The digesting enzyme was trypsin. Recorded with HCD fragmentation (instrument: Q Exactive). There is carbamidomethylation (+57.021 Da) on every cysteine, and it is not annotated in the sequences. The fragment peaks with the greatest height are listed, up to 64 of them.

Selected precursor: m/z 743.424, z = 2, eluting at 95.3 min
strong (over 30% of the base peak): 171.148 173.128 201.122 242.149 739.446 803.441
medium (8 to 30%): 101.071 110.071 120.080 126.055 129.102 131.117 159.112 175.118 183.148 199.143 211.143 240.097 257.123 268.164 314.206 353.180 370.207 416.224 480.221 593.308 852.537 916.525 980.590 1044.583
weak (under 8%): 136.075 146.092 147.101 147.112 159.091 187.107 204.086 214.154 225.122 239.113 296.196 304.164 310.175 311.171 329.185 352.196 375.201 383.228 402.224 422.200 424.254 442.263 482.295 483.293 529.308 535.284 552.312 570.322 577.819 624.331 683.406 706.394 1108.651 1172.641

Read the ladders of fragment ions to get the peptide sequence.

A neutral mass of 1484.833 Da follows from the precursor at m/z 743.424 with charge 2+.

y-ion ladder, read starting at the C-terminus, from H2O plus a proton (19.018):
y1 175.118: +156.100 = R
y ion 480.221: +305.103 = a gap, not read here
y ion 593.308: +113.087 = L/I
y ion 706.394: +113.086 = L/I
y ion 803.441: +97.047 = P
y ion 916.525: +113.084 = L/I
y ion 1044.583: +128.058 = Q
y ion 1172.641: +128.058 = Q
MH+ minus the last y ion: 313.20 = a gap, not read here

b series (read from the N-terminus; start 1.007, a proton):
b2 201.122: +200.115 = perhaps L/I + S, or T + V (order unknown)
b3 314.206: +113.084 = L/I
b4 442.263: +128.057 = Q
b5 570.322: +128.059 = Q
b6 683.406: +113.084 = L/I

Sequence with mass gaps: {200.115}LQQLPLL{305.103}R. Leu and Ile weigh the same, so both are written L.

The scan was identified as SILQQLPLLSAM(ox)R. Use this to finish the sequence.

Gap 200.115 -> SI (200.116)
Gap 305.103 -> SAM(ox) (305.105)
Whole peptide: calculated 1484.838 Da, measured 1484.833.

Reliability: firm, 99%
Matched peaks: 175.12 -> y1 | 480.22 -> y4 | 593.31 -> y5 | 706.39 -> y6 | 803.44 -> y7 | 402.22 -> y7++ | 916.53 -> y8 | 1044.58 -> y9 | 1172.64 -> y10 | 201.12 -> b2 | 314.21 -> b3 | 442.26 -> b4 | 570.32 -> b5 | 683.41 -> b6 | 416.22 -> y4-CH4SO | 529.31 -> y5-CH4SO | 739.45 -> y7-CH4SO | 980.59 -> y9-CH4SO | 577.82 -> y10-H2O++ | 296.20 -> b3-H2O | 424.25 -> b4-H2O | 552.31 -> b5-H2O | 173.13 -> a2 | 370.21 -> internal LQQ | 482.30 -> internal PLLSA | 483.29 -> internal ILQQ | 101.07 -> Q immonium